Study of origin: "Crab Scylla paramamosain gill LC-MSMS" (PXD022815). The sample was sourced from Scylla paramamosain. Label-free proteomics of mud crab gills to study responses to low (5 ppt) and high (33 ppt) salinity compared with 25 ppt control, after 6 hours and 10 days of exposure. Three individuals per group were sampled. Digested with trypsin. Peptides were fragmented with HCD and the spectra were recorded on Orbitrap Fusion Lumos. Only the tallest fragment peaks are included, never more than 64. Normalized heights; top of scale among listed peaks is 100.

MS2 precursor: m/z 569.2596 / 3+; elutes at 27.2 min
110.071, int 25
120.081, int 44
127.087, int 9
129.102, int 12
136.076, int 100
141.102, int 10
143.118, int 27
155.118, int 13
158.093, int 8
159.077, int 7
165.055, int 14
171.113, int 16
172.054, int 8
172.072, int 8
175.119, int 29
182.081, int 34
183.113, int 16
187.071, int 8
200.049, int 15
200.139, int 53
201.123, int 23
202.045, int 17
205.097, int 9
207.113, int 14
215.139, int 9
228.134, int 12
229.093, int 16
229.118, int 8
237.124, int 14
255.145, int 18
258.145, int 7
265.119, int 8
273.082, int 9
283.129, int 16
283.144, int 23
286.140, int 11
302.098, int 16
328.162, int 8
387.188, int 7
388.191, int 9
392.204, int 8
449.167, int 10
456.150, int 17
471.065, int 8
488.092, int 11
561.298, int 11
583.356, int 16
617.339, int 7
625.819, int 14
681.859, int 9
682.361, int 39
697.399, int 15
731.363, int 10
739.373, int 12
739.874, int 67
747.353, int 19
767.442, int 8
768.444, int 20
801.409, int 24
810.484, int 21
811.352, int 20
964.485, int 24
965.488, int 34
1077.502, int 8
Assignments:
mz,ion
255.145,y2 +HV
392.204,y3 +H
811.352,y7
171.113,b2 +VA
747.353,y7-CH4SO
143.118,a2
286.140,internal DIG
302.098,internal GED
449.167,internal FGED
110.071,Imm-H
120.081,Imm-F
136.076,Imm-Y
Putative IDs:
1. VAYFGEDIGM[Oxidation]NTHHV, probability 0.60
Precursor neutral mass: 1704.757 Da